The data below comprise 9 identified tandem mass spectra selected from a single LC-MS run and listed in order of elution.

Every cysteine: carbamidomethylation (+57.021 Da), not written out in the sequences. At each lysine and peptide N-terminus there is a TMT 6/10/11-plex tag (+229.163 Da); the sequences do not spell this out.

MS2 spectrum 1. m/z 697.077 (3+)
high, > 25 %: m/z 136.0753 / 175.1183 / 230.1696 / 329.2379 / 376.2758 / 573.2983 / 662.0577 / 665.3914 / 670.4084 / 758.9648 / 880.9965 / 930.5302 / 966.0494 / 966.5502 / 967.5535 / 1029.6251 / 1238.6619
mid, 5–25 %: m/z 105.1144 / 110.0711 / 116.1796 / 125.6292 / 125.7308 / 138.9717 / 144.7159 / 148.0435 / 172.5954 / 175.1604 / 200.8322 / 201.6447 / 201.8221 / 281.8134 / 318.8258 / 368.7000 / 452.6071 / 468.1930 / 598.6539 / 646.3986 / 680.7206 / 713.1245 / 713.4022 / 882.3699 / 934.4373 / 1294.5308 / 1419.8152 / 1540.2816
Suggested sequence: VVNQYQVVKPTAER
Match probability: 90%
Assignments: 136.0753 -> Imm-Y | 175.1183 -> y1 | 230.1696 -> whole tag | 329.2379 -> b1 | 573.2983 -> y5 | 670.4084 -> b4 | 758.9648 -> b9++ | 880.9965 -> y13++ | 1029.6251 -> y7 | 1419.8152 -> y10

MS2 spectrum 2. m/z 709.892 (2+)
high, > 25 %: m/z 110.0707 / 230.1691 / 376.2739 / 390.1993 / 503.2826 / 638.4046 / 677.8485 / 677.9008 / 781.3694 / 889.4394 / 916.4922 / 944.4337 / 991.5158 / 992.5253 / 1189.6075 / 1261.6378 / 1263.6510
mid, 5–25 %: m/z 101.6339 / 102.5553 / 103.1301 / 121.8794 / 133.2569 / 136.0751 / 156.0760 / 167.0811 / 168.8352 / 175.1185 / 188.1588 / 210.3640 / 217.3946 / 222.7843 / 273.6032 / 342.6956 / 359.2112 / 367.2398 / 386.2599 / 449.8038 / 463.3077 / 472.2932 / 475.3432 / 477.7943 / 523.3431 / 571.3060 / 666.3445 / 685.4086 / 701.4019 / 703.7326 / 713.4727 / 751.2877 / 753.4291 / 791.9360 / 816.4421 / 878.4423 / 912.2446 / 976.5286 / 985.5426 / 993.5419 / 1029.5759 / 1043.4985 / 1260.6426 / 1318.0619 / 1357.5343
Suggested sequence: CIYDYVK
Match probability: 99%
Assignments: 136.0751 -> Imm-Y | 230.1691 -> whole tag | 376.2739 -> y1 | 390.1993 -> b1 | 475.3432 -> y2 | 503.2826 -> b2 | 638.4046 -> y3 | 666.3445 -> b3 | 753.4291 -> y4 | 781.3694 -> b4 | 916.4922 -> y5 | 944.4337 -> b5 | 1029.5759 -> y6 | 1043.4985 -> b6

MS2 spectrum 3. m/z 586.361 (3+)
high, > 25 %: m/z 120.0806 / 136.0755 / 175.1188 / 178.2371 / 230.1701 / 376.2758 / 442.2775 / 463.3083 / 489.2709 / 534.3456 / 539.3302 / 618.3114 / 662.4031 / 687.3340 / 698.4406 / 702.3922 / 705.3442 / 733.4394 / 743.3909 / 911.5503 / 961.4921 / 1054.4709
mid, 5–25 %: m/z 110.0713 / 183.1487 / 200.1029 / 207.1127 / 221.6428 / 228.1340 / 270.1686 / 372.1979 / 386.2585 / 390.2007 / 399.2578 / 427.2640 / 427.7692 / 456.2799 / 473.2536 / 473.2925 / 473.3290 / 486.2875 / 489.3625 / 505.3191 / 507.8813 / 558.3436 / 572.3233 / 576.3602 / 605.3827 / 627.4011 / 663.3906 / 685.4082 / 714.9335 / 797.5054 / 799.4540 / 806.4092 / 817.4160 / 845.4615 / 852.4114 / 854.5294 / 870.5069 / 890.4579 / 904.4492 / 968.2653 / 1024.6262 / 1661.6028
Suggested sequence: ALVGGAVGGLAGAASK
Match probability: 99%
Assignments: 200.1029 -> int AGA | 228.1340 -> int GAV | 230.1701 -> whole tag | 376.2758 -> y1 | 463.3083 -> y2 | 534.3456 -> y3 | 605.3827 -> y4 | 627.4011 -> b5 | 662.4031 -> y5 | 663.3906 -> y14-H2O++ | 698.4406 -> b6 | 733.4394 -> y6 | 797.5054 -> b7 | 854.5294 -> b8 | 911.5503 -> b9 | 1024.6262 -> b10

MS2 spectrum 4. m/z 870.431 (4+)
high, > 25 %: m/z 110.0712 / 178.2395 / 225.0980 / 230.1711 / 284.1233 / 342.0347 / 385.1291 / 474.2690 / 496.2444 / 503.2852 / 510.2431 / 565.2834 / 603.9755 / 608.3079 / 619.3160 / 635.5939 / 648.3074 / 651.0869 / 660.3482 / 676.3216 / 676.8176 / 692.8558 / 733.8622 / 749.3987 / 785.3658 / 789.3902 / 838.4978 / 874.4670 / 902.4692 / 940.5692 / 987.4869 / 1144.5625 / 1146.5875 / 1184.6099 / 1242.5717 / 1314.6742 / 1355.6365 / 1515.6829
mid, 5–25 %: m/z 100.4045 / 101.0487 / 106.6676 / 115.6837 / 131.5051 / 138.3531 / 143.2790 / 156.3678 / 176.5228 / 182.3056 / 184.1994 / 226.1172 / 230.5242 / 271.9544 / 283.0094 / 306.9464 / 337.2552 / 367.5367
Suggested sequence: CLNNQQLHFLHIGSCQDGPQLEWGLER
Match probability: 90%
Assignments: 110.0712 -> Imm-H | 230.1711 -> whole tag | 474.2690 -> y4 | 503.2852 -> b2 | 619.3160 -> b8++ | 660.3482 -> y5 | 692.8558 -> b9++ | 749.3987 -> b10++ | 785.3658 -> y13-H2O++ | 789.3902 -> y6 | 874.4670 -> b12++ | 902.4692 -> y7 | 987.4869 -> b6 | 1184.6099 -> y10

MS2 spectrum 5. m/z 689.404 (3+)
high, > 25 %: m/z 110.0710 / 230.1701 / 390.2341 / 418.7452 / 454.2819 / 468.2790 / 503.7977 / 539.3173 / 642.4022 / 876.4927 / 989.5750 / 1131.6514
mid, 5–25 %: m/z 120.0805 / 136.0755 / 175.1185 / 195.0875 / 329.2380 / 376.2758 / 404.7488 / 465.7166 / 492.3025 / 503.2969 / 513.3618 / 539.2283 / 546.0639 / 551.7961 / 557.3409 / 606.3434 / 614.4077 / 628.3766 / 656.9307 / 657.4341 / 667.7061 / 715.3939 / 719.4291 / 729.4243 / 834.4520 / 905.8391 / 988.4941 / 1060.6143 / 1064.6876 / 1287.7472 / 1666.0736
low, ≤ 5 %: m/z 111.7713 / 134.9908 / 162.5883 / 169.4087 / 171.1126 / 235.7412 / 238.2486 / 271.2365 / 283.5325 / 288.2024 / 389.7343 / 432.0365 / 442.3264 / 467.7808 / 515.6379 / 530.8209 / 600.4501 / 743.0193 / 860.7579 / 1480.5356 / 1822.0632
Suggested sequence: VLAEHGVAALFTAPTAIR
Match probability: 99%
Assignments: 110.0710 -> Imm-H | 120.0805 -> Imm-F | 171.1126 -> int VA | 175.1185 -> y1 | 195.0875 -> int HG | 230.1701 -> whole tag | 288.2024 -> y2 | 329.2380 -> b1 | 390.2341 -> b5++ | 418.7452 -> b6++ | 442.3264 -> b2 | 468.2790 -> b7++ | 503.7977 -> b8++ | 513.3618 -> b3 | 539.3173 -> b9++ | 557.3409 -> y5 | 614.4077 -> a4 | 628.3766 -> y6 | 642.4022 -> b4 | 729.4243 -> y7 | 876.4927 -> y8 | 989.5750 -> y9 | 1060.6143 -> y10 | 1131.6514 -> y11 | 1287.7472 -> y13

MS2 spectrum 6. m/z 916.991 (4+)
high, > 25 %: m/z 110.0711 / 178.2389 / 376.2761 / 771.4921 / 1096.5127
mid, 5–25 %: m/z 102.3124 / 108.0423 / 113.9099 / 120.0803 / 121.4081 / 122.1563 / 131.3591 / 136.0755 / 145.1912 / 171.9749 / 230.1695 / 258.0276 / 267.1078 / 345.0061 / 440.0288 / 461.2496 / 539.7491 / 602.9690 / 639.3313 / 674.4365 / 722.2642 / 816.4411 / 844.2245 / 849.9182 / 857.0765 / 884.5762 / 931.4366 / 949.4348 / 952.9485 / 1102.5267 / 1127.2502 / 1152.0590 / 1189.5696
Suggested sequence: SQSSNDTFPTAM[Oxidation]HIAAAVEVHEVLLPGLQK
Match probability: 90%
Assignments: 110.0711 -> Imm-H | 120.0803 -> Imm-F | 230.1695 -> whole tag | 267.1078 -> int HE | 376.2761 -> y1 | 674.4365 -> y4 | 771.4921 -> y5 | 857.0765 -> b22+++ | 884.5762 -> y6 | 931.4366 -> b7-H2O | 949.4348 -> b7 | 952.9485 -> b16++ | 1096.5127 -> b8 | 1102.5267 -> b19++ | 1152.0590 -> b20++

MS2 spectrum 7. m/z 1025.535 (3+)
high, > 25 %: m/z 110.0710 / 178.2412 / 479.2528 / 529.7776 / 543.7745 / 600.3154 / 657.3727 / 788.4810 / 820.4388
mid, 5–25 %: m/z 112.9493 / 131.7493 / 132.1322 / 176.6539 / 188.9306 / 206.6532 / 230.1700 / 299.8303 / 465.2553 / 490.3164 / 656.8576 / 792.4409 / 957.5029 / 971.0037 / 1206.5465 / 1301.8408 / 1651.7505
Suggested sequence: AQDLYHELLAQEGQADFQGLQNK
Match probability: 90%
Assignments: 110.0710 -> Imm-H | 230.1700 -> whole tag | 479.2528 -> b6++ | 490.3164 -> y2 | 543.7745 -> b7++ | 600.3154 -> b8++ | 656.8576 -> b9++ | 657.3727 -> b4 | 788.4810 -> y5 | 792.4409 -> a5 | 820.4388 -> b5 | 957.5029 -> b6

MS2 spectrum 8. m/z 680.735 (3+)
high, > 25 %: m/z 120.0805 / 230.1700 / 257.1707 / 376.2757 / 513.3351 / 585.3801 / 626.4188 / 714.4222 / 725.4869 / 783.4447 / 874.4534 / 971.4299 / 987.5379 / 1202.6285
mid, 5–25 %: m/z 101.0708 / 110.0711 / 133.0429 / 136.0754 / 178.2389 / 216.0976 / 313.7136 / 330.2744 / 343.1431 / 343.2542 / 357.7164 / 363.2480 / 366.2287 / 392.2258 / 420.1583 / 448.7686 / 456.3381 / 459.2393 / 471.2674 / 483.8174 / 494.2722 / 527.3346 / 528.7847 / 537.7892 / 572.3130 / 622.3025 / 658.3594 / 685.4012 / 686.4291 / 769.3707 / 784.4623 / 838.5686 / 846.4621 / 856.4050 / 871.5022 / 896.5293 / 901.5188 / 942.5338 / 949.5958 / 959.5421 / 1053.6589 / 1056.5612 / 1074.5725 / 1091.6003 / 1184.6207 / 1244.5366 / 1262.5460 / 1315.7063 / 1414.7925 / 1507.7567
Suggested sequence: LIEECISQIVLHK
Match probability: 99%
Assignments: 101.0708 -> Imm-Q | 110.0711 -> Imm-H | 133.0429 -> Imm-C(cam) | 216.0976 -> int SQ | 230.1700 -> whole tag | 257.1707 -> y2++ | 313.7136 -> y3++ | 343.2542 -> b1 | 363.2480 -> y4++ | 376.2757 -> y1 | 456.3381 -> b2 | 483.8174 -> y6++ | 513.3351 -> y2 | 527.3346 -> y7++ | 585.3801 -> b3 | 626.4188 -> y3 | 686.4291 -> a4 | 714.4222 -> b4 | 725.4869 -> y4 | 838.5686 -> y5 | 846.4621 -> a5 | 874.4534 -> b5 | 949.5958 -> y6-NH3 | 959.5421 -> a6 | 987.5379 -> b6 | 1053.6589 -> y7 | 1056.5612 -> b7-H2O | 1074.5725 -> b7 | 1184.6207 -> b8-H2O | 1202.6285 -> b8 | 1315.7063 -> b9 | 1414.7925 -> b10

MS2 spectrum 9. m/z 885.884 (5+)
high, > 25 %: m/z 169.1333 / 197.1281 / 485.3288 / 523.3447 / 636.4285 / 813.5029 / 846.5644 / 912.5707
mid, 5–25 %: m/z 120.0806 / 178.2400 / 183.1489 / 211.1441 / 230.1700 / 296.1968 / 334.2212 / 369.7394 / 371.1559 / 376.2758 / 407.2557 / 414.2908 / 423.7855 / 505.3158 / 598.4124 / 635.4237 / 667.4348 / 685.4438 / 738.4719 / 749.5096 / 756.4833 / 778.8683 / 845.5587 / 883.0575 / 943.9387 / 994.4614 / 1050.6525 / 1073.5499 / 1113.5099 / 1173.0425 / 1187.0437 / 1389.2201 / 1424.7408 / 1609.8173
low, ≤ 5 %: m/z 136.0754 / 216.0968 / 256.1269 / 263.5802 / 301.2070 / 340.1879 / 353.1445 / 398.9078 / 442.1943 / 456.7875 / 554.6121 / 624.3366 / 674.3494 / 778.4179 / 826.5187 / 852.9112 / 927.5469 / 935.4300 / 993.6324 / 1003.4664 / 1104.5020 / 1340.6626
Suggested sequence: AIAISAGVPVVPGTDAPITSLHEAHEFSNTYGFPIIFK
Match probability: 90%
Assignments: 120.0806 -> Imm-F | 136.0754 -> Imm-Y | 169.1333 -> int VP-CO | 183.1489 -> int PI-CO | 197.1281 -> int VP | 211.1441 -> int PI | 216.0968 -> int NT | 230.1700 -> whole tag | 256.1269 -> int PGT | 296.1968 -> int VPV | 301.2070 -> b1 | 371.1559 -> int PGTD | 376.2758 -> y1 | 414.2908 -> b2 | 423.7855 -> y5++ | 442.1943 -> int PGTDA | 485.3288 -> b3 | 523.3447 -> y2 | 598.4124 -> b4 | 636.4285 -> y3 | 667.4348 -> b5-H2O | 685.4438 -> b5 | 738.4719 -> b6-H2O | 749.5096 -> y4 | 756.4833 -> b6 | 813.5029 -> b7 | 846.5644 -> y5 | 912.5707 -> b8 | 993.6324 -> y6 | 1050.6525 -> y7 | 1073.5499 -> y27+++ | 1389.2201 -> y22++ | 1424.7408 -> y23++ | 1609.8173 -> y27++

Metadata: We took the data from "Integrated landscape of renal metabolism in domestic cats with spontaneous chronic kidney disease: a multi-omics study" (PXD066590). Origin (species): Felis catus. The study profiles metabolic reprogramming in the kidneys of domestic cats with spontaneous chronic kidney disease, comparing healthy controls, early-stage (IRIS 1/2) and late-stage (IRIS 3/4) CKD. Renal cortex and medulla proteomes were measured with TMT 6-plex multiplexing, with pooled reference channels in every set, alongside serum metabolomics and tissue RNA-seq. Conditions of this sample: material: kidney medulla. Proteins were digested with trypsin. Instrument = Orbitrap Fusion Lumos.